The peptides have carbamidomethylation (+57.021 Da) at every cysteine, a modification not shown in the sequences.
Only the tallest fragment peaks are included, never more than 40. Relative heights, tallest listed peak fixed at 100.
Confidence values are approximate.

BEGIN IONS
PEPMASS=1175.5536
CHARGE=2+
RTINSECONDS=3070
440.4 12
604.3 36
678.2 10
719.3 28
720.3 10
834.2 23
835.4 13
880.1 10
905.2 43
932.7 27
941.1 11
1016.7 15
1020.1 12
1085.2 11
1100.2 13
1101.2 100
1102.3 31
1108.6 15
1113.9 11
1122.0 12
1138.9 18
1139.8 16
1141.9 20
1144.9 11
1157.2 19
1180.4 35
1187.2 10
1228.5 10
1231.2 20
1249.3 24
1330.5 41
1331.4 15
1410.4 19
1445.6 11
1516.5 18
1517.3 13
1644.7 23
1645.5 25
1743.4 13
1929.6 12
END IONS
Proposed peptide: SSFVSVVGAGETQPVADN[Deamidated]ATAEGR
Conf.: 85%
Not ruled out: other (15%)
Mods: deamidation on N18; Calculated monoisotopic mass: 2349.1084 Da; Bonds covered: 8 of 23; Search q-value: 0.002; Protein: OmpA family protein (PP_1121, Q88NT3); Protein's organism: Pseudomonas putida; Observed mass: 2349.093 Da
Fragment matches:
| m/z | ion |
|---|---|
| 604.3 | y6 |
| 678.2 | a7 |
| 719.3 | y7 |
| 720.3 | y7 M+1 |
| 834.2 | y8 or b9 |
| 905.2 | y9 |
| 1020.1 | b11 |
| 1101.2 | y11 |
| 1102.3 | y11 M+1 |
| 1231.2 | b13-H2O |
| 1249.3 | b13 |
| 1330.5 | y13 |
| 1331.4 | y13 M+1 |
| 1445.6 | b15 |
| 1516.5 | y15 or b16 |
| 1644.7 | y17 |
| 1645.5 | y17 M+1 |
| 1743.4 | y18 |
| 1929.6 | y20 |

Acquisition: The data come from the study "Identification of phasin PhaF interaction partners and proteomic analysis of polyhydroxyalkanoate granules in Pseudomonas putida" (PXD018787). In terms of species, the sample is from Pseudomonas putida KT2440. Conditions of this sample: strain: KT2440; material: PHA granules; medium: M63 nitrogen-limited minimal medium with 15 mM sodium octanoate; time: 24 hours; extract: glycerol gradient granule isolation. Digestion protease: trypsin. Mass spectrometer LTQ Orbitrap Velos, fragmentation CID. Fragment m/z values are accurate only to about 0.5.